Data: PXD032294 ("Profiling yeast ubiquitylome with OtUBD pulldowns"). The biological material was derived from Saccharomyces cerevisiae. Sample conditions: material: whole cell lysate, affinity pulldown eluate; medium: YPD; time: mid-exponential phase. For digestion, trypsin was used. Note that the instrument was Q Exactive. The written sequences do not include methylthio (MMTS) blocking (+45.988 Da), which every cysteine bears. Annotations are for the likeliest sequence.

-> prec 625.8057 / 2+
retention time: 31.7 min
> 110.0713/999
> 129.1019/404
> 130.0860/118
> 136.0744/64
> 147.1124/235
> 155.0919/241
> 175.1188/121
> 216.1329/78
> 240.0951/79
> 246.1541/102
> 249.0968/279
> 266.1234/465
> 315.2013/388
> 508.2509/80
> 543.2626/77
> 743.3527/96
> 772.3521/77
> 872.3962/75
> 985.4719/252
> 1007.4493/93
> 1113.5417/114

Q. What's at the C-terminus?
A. It is lysine (K).

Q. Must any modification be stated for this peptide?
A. No modification to report.

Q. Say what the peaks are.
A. 110.07 (H immonium); 266.12 (b2); 129.10 (y1-H2O); 249.10 (b2-NH3); 985.47 (y9); 147.11 (y1); 130.09 (y1-NH3); 1113.54 (y10); 743.35 (y7); 508.25 (b4); 216.13 (y2-H2O); 872.40 (y8); 136.07 (Y immonium)

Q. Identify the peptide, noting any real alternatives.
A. HQIEYSTSASK
Assignment confidence: 0.99
Not ruled out: nothing close

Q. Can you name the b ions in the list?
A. b2 and b4.

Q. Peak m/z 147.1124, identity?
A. mz=147.1124; ion=y1; description=the last residue (K), charge 1+